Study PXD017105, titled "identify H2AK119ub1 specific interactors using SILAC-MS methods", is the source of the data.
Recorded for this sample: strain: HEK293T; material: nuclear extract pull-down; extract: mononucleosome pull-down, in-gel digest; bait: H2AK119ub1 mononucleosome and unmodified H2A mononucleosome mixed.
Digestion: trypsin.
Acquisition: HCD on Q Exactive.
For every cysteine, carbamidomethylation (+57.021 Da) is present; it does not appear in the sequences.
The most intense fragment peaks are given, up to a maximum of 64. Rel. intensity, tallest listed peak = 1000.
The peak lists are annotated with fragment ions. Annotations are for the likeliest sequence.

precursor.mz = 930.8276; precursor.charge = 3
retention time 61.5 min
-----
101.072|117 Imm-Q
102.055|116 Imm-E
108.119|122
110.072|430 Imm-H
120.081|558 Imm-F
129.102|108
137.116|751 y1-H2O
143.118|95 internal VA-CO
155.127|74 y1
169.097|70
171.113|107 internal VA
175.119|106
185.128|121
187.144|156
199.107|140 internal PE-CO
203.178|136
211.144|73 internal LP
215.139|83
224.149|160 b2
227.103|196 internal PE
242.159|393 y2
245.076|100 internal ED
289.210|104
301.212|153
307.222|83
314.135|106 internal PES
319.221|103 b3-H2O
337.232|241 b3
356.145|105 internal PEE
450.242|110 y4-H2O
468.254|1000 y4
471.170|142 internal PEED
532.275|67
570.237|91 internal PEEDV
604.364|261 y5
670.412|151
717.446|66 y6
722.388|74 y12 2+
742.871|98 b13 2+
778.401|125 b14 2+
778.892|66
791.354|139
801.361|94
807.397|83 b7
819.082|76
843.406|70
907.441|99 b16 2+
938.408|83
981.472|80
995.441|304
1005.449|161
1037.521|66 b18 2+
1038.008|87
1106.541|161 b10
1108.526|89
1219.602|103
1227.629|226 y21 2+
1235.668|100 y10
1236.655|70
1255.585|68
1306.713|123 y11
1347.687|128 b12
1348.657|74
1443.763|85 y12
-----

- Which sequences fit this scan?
  K(+8.01)SLPEEDVAEIQHAEEFLIK(+8.01)PESK(+8.01) (secure)

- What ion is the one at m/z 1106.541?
  m/z 1106.541 is identified as b10, representing the first 10 residues (KSLPEEDVAE), charge 1+.